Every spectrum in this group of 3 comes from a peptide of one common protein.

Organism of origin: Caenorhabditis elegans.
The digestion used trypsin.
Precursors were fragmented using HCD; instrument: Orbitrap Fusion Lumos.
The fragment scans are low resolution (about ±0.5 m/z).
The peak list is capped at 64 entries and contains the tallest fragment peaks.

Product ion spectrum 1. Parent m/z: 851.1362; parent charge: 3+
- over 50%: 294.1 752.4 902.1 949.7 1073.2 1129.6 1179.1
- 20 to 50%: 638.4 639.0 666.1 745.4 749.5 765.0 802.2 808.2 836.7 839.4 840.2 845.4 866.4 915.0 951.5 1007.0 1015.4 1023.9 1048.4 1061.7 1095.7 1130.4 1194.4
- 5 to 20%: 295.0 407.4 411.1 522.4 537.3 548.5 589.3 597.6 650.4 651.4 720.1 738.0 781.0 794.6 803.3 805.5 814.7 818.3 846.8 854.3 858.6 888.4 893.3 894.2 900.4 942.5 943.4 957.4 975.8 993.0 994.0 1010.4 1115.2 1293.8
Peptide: GHVIDQVAEVPLVVSDKVESFRK
Confidence in the match: firm
Ions assigned:
ion	m/z
y4	537.3
y9	1095.7
y9²⁺	548.5
y11	1293.8
y13²⁺	752.4
y14²⁺	802.2
y15²⁺	866.4
y16²⁺	902.1
y17²⁺	951.5
y19²⁺	1073.2
y20²⁺	1129.6
y21²⁺	1179.1
b3	294.1
b4	407.4
b5	522.4
b6	650.4
b7	749.5
b8²⁺	411.1
b9	949.7
b10	1048.4
b17²⁺	894.2
b14-H2O²⁺	720.1
b22-H2O²⁺ or y10	1194.4
prec-H2O³⁺	845.4

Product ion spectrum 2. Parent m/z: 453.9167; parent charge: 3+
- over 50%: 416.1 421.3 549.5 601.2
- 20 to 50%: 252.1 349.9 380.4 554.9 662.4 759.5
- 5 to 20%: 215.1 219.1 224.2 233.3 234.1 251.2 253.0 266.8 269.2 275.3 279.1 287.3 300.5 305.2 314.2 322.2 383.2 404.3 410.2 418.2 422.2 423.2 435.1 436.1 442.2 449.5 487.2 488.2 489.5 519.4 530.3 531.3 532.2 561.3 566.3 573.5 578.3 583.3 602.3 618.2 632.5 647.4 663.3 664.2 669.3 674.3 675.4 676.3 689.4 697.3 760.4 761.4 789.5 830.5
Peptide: GGHMFAPLKVFR
Confidence in the match: firm
Ions assigned:
ion	m/z
y2	322.2
y3	421.3
y4	549.5
y5	662.4
y6	759.5
y6²⁺	380.4
y7	830.5
y8²⁺	489.5
y9²⁺	554.9
b3	252.1
b4	383.2
b5	530.3
b6	601.2
b7²⁺	349.9
y2-NH3	305.2
b3-H2O	234.1
a3	224.2
y7²⁺ or y10³⁺	416.1
y3 isotope	422.2
b5 isotope	531.3
b6 isotope	602.3
y5 isotope	663.3
y6 isotope	760.4

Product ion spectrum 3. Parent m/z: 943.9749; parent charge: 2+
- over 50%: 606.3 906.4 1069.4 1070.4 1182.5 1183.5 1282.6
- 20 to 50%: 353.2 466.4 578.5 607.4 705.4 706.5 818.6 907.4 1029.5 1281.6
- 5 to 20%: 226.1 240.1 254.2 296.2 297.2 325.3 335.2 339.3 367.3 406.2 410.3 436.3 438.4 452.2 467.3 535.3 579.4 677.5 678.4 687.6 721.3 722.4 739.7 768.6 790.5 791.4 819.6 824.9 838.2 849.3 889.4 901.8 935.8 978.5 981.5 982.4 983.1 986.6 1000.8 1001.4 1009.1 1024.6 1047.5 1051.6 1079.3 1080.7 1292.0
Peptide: [Gln->pyro-Glu]-QKLGPVVIYGQDAEC[Carbamidomethyl]AR
Confidence in the match: firm
Ions assigned:
ion	m/z
y3	406.2
y4	535.3
y6	721.3
y7	849.3
y8	906.4
y9	1069.4
y10	1182.5
y11	1281.6
y15²⁺	824.9
b2	240.1
b3	353.2
b4	410.3
b7	705.4
b8	818.6
b9	981.5
y8-NH3	889.4
b3-H2O	335.2
b7-H2O	687.6
a3	325.3
a6	578.5
a7	677.5
a8	790.5
b6 or y5	606.3
b9 isotope	982.4

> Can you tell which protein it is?
Large ribosomal subunit protein uL4 (rpl-4, O02056).

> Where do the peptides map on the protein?
GGHMFAPLKVFR (97-108), GHVIDQVAEVPLVVSDKVESFRK (140-162), QKLGPVVIYGQDAECAR (202-218).

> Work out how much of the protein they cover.
They account for 52 of the protein's 345 residues (15%).